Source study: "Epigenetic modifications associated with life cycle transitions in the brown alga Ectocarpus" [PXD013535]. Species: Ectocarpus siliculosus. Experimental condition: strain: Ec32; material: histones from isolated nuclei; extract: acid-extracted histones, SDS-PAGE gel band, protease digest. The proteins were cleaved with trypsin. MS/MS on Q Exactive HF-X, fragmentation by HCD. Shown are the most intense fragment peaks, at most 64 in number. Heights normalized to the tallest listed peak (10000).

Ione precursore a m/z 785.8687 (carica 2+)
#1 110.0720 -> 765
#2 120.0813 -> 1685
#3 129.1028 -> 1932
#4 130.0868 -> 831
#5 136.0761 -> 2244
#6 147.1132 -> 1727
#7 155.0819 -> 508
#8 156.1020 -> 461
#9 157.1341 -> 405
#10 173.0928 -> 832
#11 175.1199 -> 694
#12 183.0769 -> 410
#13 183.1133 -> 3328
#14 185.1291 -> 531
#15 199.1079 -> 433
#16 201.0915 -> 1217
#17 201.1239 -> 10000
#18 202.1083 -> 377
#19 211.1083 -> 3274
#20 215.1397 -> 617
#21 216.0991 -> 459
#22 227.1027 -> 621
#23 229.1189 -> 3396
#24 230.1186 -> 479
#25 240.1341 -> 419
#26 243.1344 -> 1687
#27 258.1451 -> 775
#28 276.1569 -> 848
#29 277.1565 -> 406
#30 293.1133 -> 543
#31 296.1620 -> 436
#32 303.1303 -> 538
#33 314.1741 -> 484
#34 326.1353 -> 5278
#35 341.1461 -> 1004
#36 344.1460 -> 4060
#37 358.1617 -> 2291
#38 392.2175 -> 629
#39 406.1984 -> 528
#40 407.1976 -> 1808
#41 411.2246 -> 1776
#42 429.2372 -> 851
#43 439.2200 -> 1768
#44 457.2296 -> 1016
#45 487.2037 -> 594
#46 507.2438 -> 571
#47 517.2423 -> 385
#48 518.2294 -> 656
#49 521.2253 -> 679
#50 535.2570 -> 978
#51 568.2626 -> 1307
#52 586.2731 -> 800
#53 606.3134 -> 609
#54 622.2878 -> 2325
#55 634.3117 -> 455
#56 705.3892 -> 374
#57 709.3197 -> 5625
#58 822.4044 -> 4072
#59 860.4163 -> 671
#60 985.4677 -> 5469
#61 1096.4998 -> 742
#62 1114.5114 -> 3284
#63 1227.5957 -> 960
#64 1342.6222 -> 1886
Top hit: EVDLEYLSSQMEK
Match confidence: 99%
Monoisotopic mass: 1569.7232 Da; Precursor error: -0.2 ppm; Bond coverage: 11 of 12; Protein match: Uncharacterized protein (Esi_0010_0010, D8LBW0); Residues: 689-701; Stretches of unproven order: E1-V2
Interpreted peaks:
129.1028,y1-H2O
130.0868,y1-NH3
136.0761,imm. Y
147.1132,y1
201.1239,a2
211.1083,b2-H2O
215.1397,LE-CO internal
216.0991,SQ internal
229.1189,b2
243.1344,LE internal
258.1451,y2-H2O
276.1569,y2
277.1565,YL internal
293.1133,EY internal
303.1303,SSQ internal
326.1353,b3-H2O
344.1460,b3
358.1617,DLE internal
406.1984,LEY internal
407.1976,y3
429.2372,a4
439.2200,b4-H2O
457.2296,b4
517.2423,y4-H2O
518.2294,y4-NH3
521.2253,DLEY internal
535.2570,y4
568.2626,b5-H2O
586.2731,b5
622.2878,y5
709.3197,y6
822.4044,y7
985.4677,y8
1096.4998,y9-H2O
1114.5114,y9
1227.5957,y10
1342.6222,y11
Probably mixed in: EALM(+15.99)TTVHAM(+15.99)TATQMVVDGTSK, 3+, precursor 785.37. Ions: b3 314.1741, y4 392.2175, y5 507.2438, y6 606.3134